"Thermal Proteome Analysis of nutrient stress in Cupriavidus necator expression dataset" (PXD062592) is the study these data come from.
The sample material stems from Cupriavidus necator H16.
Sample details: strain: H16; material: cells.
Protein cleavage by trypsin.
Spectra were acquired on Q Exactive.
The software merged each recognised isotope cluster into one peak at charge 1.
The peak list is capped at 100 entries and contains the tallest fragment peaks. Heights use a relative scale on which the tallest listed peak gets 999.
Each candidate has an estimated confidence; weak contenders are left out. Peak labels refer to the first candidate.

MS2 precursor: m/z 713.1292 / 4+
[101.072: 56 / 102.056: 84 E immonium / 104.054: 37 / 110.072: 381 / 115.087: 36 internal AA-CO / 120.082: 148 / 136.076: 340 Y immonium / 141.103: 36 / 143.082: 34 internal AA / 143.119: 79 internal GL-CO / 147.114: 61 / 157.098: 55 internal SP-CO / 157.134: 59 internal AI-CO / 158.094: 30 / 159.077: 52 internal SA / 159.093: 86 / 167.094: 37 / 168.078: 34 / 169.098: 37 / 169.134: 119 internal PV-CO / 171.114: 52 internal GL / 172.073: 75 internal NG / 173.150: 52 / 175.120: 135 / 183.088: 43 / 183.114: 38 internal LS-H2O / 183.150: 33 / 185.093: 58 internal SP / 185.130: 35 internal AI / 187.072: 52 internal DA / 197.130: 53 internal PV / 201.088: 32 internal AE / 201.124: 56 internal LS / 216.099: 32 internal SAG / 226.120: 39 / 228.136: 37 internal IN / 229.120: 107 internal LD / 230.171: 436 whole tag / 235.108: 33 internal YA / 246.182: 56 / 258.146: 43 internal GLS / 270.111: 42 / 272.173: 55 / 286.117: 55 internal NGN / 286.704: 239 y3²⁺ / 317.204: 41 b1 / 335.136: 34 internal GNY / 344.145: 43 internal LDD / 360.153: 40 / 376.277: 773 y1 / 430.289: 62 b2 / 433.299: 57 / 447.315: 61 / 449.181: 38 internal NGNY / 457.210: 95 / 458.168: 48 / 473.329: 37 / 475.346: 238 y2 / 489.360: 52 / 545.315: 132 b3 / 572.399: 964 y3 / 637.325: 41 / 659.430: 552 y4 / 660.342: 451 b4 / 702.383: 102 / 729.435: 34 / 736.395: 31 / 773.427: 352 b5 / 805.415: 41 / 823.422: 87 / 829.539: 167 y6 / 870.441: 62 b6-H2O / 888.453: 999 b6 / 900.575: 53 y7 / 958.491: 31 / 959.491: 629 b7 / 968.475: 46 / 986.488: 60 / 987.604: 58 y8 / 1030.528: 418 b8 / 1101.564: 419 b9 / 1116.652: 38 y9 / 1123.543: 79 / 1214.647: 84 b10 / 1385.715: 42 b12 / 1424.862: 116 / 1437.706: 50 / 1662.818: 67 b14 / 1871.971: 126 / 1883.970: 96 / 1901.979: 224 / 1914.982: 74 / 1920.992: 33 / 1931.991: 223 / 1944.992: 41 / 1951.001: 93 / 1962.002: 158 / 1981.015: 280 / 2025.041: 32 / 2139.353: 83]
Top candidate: [TMT6plex]-SLDDLDAAAINGNYAESAGLSPVK[TMT6plex], very high, 99%
Mods: a TMT 6/10/11-plex tag on the N-terminus and a TMT 6/10/11-plex tag on K24 | Elemental formula: C118[13C]8H203N29[15N]2O43 | Theoretical neutral mass: 2848.4860 Da | Error: +0.6 ppm | Intensity explained: 69% | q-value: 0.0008 | From protein: Lipoprotein (H16_A0813, Q0KDG1) | Residues: 186-209